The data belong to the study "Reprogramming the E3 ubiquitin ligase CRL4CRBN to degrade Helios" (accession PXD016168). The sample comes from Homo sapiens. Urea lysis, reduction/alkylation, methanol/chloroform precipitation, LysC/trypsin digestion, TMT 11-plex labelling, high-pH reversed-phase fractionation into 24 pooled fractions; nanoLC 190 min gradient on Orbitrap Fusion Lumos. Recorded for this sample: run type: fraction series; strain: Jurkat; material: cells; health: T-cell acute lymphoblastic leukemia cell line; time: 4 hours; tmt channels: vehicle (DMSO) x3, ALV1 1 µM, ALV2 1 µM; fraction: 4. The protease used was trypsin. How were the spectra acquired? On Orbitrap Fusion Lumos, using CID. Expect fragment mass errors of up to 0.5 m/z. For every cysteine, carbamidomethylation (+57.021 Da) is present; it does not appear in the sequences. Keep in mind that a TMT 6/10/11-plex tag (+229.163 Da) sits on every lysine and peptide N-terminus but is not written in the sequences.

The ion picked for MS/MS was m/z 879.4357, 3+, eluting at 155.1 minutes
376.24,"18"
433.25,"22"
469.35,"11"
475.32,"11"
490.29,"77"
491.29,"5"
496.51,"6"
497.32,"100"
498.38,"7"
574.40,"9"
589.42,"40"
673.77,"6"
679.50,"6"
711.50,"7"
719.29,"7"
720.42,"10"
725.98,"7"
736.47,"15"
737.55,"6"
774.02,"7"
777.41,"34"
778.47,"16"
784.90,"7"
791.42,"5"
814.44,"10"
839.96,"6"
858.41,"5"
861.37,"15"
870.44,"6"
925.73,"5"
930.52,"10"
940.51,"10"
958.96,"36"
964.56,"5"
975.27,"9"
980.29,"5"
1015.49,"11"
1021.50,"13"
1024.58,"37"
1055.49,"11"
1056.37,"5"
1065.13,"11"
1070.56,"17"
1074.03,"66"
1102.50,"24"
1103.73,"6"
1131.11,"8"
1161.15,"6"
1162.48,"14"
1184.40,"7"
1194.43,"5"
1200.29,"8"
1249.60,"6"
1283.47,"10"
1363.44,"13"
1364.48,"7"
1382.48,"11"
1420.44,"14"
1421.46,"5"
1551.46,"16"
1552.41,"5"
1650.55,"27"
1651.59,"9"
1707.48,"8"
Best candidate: GPIPGYGSGFSSGGMDYGMVGGK (0.99)
PTMs: only the fixed ones | Mass error: +1.4 ppm | Share of listed intensity explained: 67% | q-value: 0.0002 | Source protein: Trinucleotide repeat-containing gene 6B protein (TNRC6B, Q9UPQ9) | Residues: 1366-1388 | Taxon: Homo sapiens | Observed mass: 2635.285 Da | Order taken from the database: G1-I3, P4-Y6, G7-G9, S12-G14
Annotation: 497.32 b3 | 490.29 y3 | 1074.03 b20++ | 589.42 y4 | 1024.58 b19++ | 958.96 b18++ | 777.41 y6 | 1102.50 b21++ | 433.25 y2 | 376.24 y1 | 1070.56 y20++ | 778.47 y6 isotope | 1162.48 b10 | 469.35 a3 | 1055.49 y8 | 1015.49 b9 | 1065.13 b20-H2O++ | 930.52 b17++ or a8 | 940.51 y7 | 720.42 y5 | 814.44 b6 | 1131.11 b22++ | 725.98 b14++ | 498.38 b3 isotope | 1249.60 b11 | 791.42 b15++ | 491.29 y3 isotope | 1056.37 y8 isotope